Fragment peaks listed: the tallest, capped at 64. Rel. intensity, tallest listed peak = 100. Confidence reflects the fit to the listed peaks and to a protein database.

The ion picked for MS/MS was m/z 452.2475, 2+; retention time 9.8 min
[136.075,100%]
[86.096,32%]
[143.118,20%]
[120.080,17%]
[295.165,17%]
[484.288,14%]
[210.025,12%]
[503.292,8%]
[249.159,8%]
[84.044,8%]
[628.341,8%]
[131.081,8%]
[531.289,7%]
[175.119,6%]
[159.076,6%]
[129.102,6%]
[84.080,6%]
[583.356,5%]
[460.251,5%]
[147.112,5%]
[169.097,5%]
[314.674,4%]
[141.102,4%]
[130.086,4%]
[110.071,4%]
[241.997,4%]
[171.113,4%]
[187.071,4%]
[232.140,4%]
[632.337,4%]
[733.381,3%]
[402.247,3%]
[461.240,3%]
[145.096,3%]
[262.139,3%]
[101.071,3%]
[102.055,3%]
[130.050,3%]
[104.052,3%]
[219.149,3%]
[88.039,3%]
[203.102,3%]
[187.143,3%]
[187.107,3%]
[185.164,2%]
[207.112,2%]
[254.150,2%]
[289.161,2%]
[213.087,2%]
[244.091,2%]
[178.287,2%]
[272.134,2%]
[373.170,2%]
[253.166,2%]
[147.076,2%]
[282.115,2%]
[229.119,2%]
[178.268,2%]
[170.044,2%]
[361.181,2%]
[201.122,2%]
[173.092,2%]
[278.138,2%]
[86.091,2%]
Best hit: GLTETLNR
Chance of being right: 90%
Modifications: none
Formula: C37H66N12O14
Error: -1.9 ppm
Protein: Transforming growth factor-beta-induced protein ig-h3 (TGFBI, Q15582)
Protein positions: 526-533
Species: Homo sapiens
Observed mass: 902.480 Da
Peptide ends: one end was not made by the enzyme
Fragment assignments:
mz,ion
84.044,immonium E-H2O
86.096,immonium L/I
102.055,immonium E
143.118,a2+
171.113,b2+
175.119,y1+
254.150,b3-H2O+
272.134,y2-NH3+
289.161,y2+
402.247,y3+
503.292,y4+
632.337,y5+
733.381,y6+

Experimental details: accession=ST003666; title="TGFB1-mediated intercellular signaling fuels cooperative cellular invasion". Taxonomy: Homo sapiens. The study asks how leader and follower cell subpopulations, isolated from a collectively invading cancer cell population by image-guided selection (SaGA), communicate during cooperative invasion. Conditioned media from the two subpopulations were compared by label-free proteomics to define differences in their secreted proteins. Experimental condition: material: conditioned medium; strain: follower subpopulation. Enzyme: trypsin. Tandem mass spectra were obtained on Thermo Orbitrap Fusion Lumos Tribrid by means of HCD fragmentation.